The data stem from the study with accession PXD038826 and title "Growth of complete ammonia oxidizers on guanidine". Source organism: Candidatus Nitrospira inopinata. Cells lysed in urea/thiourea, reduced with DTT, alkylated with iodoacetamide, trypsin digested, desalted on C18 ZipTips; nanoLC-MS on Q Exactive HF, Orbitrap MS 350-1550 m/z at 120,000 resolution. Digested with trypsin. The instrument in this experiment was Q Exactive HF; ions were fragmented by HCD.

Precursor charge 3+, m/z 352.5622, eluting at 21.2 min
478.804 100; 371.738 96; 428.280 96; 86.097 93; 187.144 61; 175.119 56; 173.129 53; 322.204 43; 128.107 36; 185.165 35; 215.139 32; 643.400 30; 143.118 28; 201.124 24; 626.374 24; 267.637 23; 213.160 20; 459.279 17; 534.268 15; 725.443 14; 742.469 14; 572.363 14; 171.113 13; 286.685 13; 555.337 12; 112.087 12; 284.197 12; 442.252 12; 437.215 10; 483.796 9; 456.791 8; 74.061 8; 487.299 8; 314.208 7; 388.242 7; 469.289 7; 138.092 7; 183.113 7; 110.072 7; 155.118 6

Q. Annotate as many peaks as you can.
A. 74.061: imm. T; 86.097: imm. L/I; 112.087: imm. R-NH3; 143.118: internal VA-CO; 171.113: internal VA; 173.129: a_2; 175.119: y_1; 183.113: b_2-H2O; 185.165: internal IV-CO; 187.144: internal TI-CO; 201.124: b_2; 213.160: internal IV; 215.139: internal TI; 284.197: internal IVA; 286.685: y_5++; 314.208: b_3; 322.204: y_6++; 371.738: y_7++; 388.242: y_3; 428.280: y_8++; 442.252: y_4-NH3; 459.279: y_4; 478.804: y_9++; 555.337: y_5-NH3; 572.363: y_5; 626.374: y_6-NH3; 643.400: y_6; 742.469: y_7

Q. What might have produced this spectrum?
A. VTIVALAGRR [99%]

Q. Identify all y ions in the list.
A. y1, y3, y4, y5, y6, y7, y8 and y9.

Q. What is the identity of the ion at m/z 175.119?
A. The signal at m/z 175.119 is annotated y_1: the last residue (R), charge 1+.